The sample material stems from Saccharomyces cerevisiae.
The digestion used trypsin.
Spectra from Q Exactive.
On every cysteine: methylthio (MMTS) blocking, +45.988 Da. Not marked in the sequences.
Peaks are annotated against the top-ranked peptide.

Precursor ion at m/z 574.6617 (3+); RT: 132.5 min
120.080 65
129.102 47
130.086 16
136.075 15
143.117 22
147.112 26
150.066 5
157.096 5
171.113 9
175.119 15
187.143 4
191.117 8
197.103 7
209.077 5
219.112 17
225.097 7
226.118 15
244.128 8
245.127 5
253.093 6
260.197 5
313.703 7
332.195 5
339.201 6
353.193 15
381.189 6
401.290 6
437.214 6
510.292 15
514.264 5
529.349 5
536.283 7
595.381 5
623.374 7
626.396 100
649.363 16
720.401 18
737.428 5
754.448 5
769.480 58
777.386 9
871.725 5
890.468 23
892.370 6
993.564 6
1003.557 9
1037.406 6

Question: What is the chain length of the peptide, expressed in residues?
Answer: A total of 15 residues.

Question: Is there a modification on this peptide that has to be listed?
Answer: No reportable modification.

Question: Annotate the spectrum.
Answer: 120.08 -> imm. F; 175.12 -> y1+; 219.11 -> b4++; 225.10 -> internal HD-CO; 226.12 -> internal QP; 253.09 -> internal HD; 313.70 -> y5++; 332.20 -> internal LAF; 339.20 -> internal PQL; 401.29 -> y3+; 437.21 -> b4+; 529.35 -> y4+; 536.28 -> b5+; 626.40 -> y5+; 649.36 -> b6+; 720.40 -> b7+; 737.43 -> y6-NH3+; 754.45 -> y6+

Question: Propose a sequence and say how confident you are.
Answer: AIHDVLAFTQPQLLR
Reliability: very strong, 99%

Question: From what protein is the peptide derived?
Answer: Metal resistance protein YCF1 (YCF1, P39109), residues 295 to 309.

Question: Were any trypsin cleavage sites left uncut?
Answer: It has none.

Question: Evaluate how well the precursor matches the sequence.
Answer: Error +0.5 ppm vs. calculated m/z 574.6614.